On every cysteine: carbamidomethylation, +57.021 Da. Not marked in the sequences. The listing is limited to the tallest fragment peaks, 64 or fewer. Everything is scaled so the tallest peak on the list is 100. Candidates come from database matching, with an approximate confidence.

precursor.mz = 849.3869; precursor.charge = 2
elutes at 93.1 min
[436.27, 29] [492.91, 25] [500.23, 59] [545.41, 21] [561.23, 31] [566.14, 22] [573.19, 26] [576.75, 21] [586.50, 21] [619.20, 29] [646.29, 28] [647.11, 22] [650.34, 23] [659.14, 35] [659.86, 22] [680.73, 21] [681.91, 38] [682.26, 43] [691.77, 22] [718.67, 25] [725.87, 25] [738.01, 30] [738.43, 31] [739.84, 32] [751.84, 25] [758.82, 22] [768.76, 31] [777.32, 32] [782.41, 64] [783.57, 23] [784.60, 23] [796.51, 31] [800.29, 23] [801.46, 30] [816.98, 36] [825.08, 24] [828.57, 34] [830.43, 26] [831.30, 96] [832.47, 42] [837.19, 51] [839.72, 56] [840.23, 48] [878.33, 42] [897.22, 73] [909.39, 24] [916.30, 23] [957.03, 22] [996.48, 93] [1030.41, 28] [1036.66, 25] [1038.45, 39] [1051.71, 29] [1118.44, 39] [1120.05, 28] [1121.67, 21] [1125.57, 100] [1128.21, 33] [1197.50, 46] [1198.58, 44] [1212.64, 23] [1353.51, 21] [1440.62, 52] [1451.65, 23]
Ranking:
1. SGISDIEVDYDDIEK | near certain
Mods: none
Calculated monoisotopic mass: 1696.7679 Da
Matched intensity: 29%
Protein: Valine--tRNA ligase, mitochondrial (AB1Y20_001147, A0AB34KA75)
Position in protein: 549-563
Order taken from the database: S1-G2, D5-I6, D11-K15
Marked peaks:
y(9): 1125.57
y(8): 996.48
y(7): 897.22
y(6): 782.41
y(12): 1440.62
p-H2O^2: 840.23
y(13)^2: 777.32
b(8): 801.46
y(5): 619.20
b(6): 573.19
y(6)+i: 783.57
b(9): 916.30
y(11): 1353.51
a(6): 545.41

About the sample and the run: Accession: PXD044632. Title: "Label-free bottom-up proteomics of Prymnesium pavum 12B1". Derived from Prymnesium parvum. Conditions of this sample: strain: 12B1; material: lyophilized cell pellet; extract: tryptic peptides (urea/SDS lysate). The digest was prepared with trypsin. Spectra were recorded on Orbitrap Fusion using CID fragmentation. Fragment tolerance: 0.5 m/z.